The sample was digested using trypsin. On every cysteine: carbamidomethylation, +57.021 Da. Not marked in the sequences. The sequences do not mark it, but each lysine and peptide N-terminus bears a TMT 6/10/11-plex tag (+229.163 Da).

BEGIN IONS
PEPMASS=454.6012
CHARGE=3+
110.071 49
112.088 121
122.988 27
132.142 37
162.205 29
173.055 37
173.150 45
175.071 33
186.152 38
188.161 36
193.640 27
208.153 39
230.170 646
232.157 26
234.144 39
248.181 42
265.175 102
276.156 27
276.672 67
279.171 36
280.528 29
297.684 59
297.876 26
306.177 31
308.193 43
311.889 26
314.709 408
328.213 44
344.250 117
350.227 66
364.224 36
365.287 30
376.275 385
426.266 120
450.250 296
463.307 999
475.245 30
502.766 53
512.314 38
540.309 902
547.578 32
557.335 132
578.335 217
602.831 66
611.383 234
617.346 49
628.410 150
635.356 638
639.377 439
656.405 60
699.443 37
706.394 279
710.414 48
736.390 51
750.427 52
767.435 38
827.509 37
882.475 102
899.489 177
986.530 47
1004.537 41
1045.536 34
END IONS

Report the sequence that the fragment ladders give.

The precursor at m/z 454.6012, charge 3+, has a neutral mass of 1360.782 Da.

y ladder as read from the C-terminus, with water plus a proton (19.018) as the base:
y1 376.275: +357.257 = K(+229.16)
y2 463.307: +87.032 = S
y3 578.335: +115.028 = D
y4 635.356: +57.021 = G
y5 706.394: +71.038 = A
How far from the last y ion to MH+? 655.40 = a gap (residues unknown)

b series, N-terminal end first, starting from the mass of a proton (1.007):
b? 557.335: +556.328 = a gap (residues unknown)
b? 656.405: +99.070 = V
b? 899.489: +243.084 = a gap consistent with D + Q, or E + N, or G + W
b? 986.530: +87.041 = S
Spacing between the final b ion and MH+ minus water: 357.25 = K(+229.16)

The steps fix <556.328>VAGDSK, where a mass stands for residues that they leave open.

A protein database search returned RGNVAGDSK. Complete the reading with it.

The gap of 556.328 is [TMT6plex]-RGN, calculated 556.328.
Peptide mass: 1360.783 Da (calculated).

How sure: 99%
Labelled peaks: {"376.275": "y1+", "463.307": "y2+", "232.157": "y2++", "578.335": "y3+", "635.356": "y4+", "706.394": "y5+", "193.640": "b1++", "557.335": "b3+", "279.171": "b3++", "656.405": "b4+", "364.224": "b5++", "899.489": "b7+", "450.250": "b7++", "986.530": "b8+", "617.346": "y4-H2O+", "426.266": "b2-NH3+", "540.309": "b3-NH3+", "639.377": "b4-NH3+", "710.414": "b5-NH3+", "767.435": "b6-NH3+", "628.410": "a4+", "173.055": "int. GD", "112.088": "imm(R-NH3)", "230.170": "whole tag"}